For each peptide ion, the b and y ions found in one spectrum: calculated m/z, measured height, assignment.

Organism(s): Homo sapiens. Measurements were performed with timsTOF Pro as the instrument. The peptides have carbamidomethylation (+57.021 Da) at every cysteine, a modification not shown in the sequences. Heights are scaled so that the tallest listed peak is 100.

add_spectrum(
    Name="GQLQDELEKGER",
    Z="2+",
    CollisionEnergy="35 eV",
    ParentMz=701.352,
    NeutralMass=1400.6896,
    moz=[299.171,361.183,427.230,489.278,542.257,618.321,671.299,731.405,784.384,860.447,975.474,1041.521,1098.543,1103.533,1216.617,1227.585],
    rel_int=[71.0,96.0,48.7,96.0,86.9,76.3,56.6,65.8,29.0,82.9,100.0,34.2,14.5,89.5,38.2,15.8],
    annotation=["b3","y3","b4","y4","b5","y5","b6","y6","b7","y7","y8","b9","b10","y9","y10","b11"]
)

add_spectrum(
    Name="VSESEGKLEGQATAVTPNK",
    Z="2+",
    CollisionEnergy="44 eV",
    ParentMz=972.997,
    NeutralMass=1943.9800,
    moz=[261.156,358.208,403.182,459.256,532.225,558.325,629.362,717.341,730.409,801.446,830.425,929.505,959.468,986.527,1115.569,1144.548,1215.585,1228.653,1587.786],
    rel_int=[23.5,68.7,100.0,49.6,33.0,51.3,36.5,47.8,49.6,19.1,43.5,22.6,41.7,54.8,20.0,22.6,60.0,60.0,20.0],
    annotation=["y2","y3","b4","y4","b5","y5","y6","b7","y7","y8","b8","y9","b9","y10","y11","b11","b12","y12","b16"]
)

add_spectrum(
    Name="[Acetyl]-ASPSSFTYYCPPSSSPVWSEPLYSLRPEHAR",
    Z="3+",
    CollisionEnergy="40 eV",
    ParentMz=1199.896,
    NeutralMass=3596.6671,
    moz=[385.172,472.204,609.310,619.272,669.867,720.320,883.383,920.479,969.005,1012.521,1046.447,1056.037,1196.606,1276.621,1358.153],
    rel_int=[86.2,11.5,50.6,29.9,55.2,88.5,33.3,11.5,55.2,73.6,40.2,79.3,100.0,31.0,44.8],
    annotation=["b4","b5","y5","b6","y11++","b7","b8","y15++","y16++","y17++","b9","y18++","y21++","y22++","y23++"]
)

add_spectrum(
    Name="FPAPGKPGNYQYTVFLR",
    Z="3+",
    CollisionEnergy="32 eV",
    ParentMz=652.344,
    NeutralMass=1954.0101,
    moz=[218.139,245.128,288.203,316.166,348.197,433.730,435.271,463.758,515.261,534.340,579.291,598.335,635.388,679.349,711.346,743.396,752.409,771.907,798.451,820.433,855.952,866.452,904.478,926.509,1029.515,1089.573,1157.574,1203.616,1260.637,1357.690],
    rel_int=[14.7,22.3,17.9,45.5,25.9,29.0,30.8,30.3,23.2,35.7,63.8,26.3,65.2,43.8,31.2,33.9,32.2,10.7,56.2,100.0,50.0,10.3,21.4,21.0,19.2,20.5,21.0,5.4,13.0,13.4],
    annotation=["y3++","b2","y2","b3","b7++","b9++","y3","y7++","b10++","y4","b11++","b6","y5","y11++","b13++","y12++","b8","y13++","y6","y14++","y15++","b9","y16++","y7","b10","y8","b11","y9","y10","y11"]
)

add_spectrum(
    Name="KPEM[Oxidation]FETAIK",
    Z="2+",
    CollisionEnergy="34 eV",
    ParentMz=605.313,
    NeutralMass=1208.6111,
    moz=[226.155,260.197,331.234,355.198,432.282,502.233,561.324,649.301,708.393,778.344,855.428,879.392,950.429,984.471,1063.513,1081.523],
    rel_int=[58.6,46.7,84.0,72.0,13.3,82.7,52.0,56.0,61.3,16.0,40.0,41.3,100.0,62.6,54.7,13.3],
    annotation=["b2","y2","y3","b3","y4","b4","y5","b5","y6","b6","y7","b7","b8","y8","b9","y9"]
)

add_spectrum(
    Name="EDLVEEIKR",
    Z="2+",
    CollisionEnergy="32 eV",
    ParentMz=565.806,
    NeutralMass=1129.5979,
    moz=[245.077,303.214,358.161,416.298,545.341,586.272,674.383,773.452,886.536,956.494,1001.563],
    rel_int=[40.7,13.7,31.5,36.5,26.6,11.6,100.0,38.2,21.2,5.0,4.6],
    annotation=["b2","y2","b3","y3","y4","b5","y5","y6","y7","b8","y8"]
)

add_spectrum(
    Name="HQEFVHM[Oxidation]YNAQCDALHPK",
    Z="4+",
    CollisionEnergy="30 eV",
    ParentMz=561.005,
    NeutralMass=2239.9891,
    moz=[244.166,266.125,283.176,381.224,389.685,395.167,420.705,463.203,494.309,520.253,542.236,544.735,565.346,601.756,637.275,641.304,680.373,701.304,732.324,778.363,838.833,840.403,850.388,874.351,925.398,1039.499,1052.472,1088.462,1316.605],
    rel_int=[48.5,96.4,27.9,33.9,38.2,18.2,37.0,77.6,47.9,63.0,49.1,88.5,29.7,100.0,84.2,89.7,40.6,34.5,26.0,33.3,33.9,20.0,27.9,6.1,33.9,7.3,24.2,24.2,6.7],
    annotation=["y2","b2","y5++","y3","b6++","b3","y7++","b7++","y4","y9++","b4","b8++","y5","b9++","b10++","b5","y6","b11++","y12++","b6","b13++","y7","y14++","b14++","b7","y9","y17++","b8","y11"]
)

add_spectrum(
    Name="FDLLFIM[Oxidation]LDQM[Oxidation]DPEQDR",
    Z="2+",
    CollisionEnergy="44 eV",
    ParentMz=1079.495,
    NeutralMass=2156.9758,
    moz=[263.103,290.146,376.187,418.204,489.271,547.247,636.339,644.300,749.423,759.327,896.459,906.362,1009.543,1034.421,1124.570,1149.448,1252.628,1262.532,1399.664,1409.567,1522.651,1669.720],
    rel_int=[51.9,46.8,55.8,53.2,100.0,23.7,73.7,96.8,41.7,30.1,69.9,53.9,17.9,67.3,7.0,28.9,14.7,6.4,14.1,46.1,21.2,7.7],
    annotation=["b2","y2","b3","y3","b4","y4","b5","y5","b6","y6","b7","y7","b8","y8","b9","y9","b10","y10","b11","y11","y12","y13"]
)

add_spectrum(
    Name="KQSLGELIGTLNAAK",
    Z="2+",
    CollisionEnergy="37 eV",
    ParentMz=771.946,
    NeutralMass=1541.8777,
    moz=[218.150,257.161,289.187,344.193,403.230,457.277,514.298,516.314,617.362,643.341,674.383,756.425,787.467,869.509,900.551,926.531,1027.578,1029.594,1086.615,1140.662,1199.699,1254.705,1286.731,1325.742,1396.779,1414.790],
    rel_int=[19.6,29.2,20.5,23.1,32.5,41.0,27.2,37.9,27.0,21.4,100.0,40.5,65.8,32.3,51.6,11.5,5.9,10.5,30.5,5.2,11.8,9.4,38.4,7.8,14.4,9.6],
    annotation=["y2","b2","y3","b3","y4","b4","b5","y5","y6","b6","y7","b7","y8","b8","y9","b9","b10","y10","y11","b11","y12","b12","y13","b13","b14","y14"]
)

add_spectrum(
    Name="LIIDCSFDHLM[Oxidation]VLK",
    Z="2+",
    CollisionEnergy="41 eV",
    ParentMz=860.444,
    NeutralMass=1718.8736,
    moz=[227.175,359.265,455.286,506.301,619.385,1265.602,1380.629],
    rel_int=[29.1,55.8,59.3,100.0,30.2,14.0,37.2],
    annotation=["b2","y3","b4","y4","y5","y10","y11"]
)